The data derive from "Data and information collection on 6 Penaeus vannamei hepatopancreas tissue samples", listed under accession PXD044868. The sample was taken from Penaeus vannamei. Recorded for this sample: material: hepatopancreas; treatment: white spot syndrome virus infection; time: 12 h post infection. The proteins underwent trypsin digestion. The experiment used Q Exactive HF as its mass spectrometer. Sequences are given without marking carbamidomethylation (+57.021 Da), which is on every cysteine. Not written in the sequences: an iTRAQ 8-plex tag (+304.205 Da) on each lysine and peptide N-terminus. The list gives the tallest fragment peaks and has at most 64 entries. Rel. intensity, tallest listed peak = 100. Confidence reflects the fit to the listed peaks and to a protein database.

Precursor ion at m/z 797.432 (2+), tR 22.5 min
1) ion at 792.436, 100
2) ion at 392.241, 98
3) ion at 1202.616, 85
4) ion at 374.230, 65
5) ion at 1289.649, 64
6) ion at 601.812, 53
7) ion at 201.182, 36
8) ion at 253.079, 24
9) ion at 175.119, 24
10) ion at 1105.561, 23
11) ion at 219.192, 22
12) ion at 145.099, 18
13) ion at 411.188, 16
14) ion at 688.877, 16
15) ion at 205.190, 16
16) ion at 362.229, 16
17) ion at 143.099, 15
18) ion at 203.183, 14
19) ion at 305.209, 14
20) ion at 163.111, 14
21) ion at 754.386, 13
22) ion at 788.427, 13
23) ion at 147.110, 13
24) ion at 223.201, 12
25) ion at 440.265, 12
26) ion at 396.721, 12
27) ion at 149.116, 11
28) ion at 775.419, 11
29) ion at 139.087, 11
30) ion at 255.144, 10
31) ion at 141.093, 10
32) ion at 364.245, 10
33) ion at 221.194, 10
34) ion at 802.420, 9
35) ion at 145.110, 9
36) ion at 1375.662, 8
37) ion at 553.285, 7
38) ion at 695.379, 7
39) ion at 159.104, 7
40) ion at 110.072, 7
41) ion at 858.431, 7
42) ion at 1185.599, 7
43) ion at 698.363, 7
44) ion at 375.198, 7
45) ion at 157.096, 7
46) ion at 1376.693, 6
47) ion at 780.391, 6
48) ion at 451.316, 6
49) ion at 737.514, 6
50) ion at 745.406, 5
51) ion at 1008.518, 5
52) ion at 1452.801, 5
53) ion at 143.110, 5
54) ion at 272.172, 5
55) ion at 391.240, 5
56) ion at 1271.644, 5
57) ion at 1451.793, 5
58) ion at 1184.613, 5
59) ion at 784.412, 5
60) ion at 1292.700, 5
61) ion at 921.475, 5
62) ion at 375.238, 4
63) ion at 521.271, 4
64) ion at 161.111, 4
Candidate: SPPSEPPSAPAPR
Est. probability: 99%
Not ruled out: none found
PTMs: only the fixed ones | Elemental formula: C63[13C]7H112N19[15N]O22 | Theoretical neutral mass: 1592.8465 Da | Explained intensity: 49% | Cleavages seen: 9 of 12 | Measured neutral mass: 1592.849 Da | Order not shown by the fragments: P7-A9, P10-A11
Annotation: y1 175.119, y2 272.172, y4 440.265, y7 695.379, y8 792.436, y8^2 396.721, y9 921.475, y10 1008.518, y11 1105.561, y11^2 553.285, y12 1202.616, y12^2 601.812, b1 392.241, b5 802.420, y2-NH3 255.144, y8-NH3 775.419, y12-H2O 1184.613, y12-NH3 1185.599, b5-H2O 784.412, a1 364.245, p-H2O^2 788.427, int(PPSE) 411.188, int(PPSAPA) 521.271